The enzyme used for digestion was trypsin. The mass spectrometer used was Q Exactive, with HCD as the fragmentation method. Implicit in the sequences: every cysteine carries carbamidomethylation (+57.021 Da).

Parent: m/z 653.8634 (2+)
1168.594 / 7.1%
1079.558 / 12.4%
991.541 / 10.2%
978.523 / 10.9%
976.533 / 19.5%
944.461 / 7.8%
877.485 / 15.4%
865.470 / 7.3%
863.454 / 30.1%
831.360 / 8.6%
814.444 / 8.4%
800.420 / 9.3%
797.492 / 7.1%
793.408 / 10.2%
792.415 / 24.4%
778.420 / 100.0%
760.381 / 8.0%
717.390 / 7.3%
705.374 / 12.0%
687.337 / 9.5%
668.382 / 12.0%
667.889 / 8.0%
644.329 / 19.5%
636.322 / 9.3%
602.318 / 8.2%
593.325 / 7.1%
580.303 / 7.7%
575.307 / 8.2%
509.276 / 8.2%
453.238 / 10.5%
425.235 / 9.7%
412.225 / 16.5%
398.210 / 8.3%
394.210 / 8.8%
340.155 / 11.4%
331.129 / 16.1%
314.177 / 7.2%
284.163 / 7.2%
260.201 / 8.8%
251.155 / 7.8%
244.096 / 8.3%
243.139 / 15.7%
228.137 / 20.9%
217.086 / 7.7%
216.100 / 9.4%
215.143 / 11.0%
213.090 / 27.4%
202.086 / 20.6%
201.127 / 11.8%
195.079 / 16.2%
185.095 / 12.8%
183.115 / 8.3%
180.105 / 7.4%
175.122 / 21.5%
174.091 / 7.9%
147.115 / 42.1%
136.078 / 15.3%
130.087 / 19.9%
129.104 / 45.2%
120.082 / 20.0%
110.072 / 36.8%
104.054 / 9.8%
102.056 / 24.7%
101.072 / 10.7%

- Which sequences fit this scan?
  1. LNTTVPTASFAGK, probability 99%

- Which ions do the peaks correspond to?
  y(1) at 147.115, y(5) at 509.276, y(6) at 580.303, y(8) at 778.420, y(9) at 877.485, y(10) at 978.523, y(11) at 1079.558, b(2) at 228.137, y(1)-H2O at 129.104, y(1)-NH3 at 130.087, b(4)-H2O at 412.225, immonium F at 120.082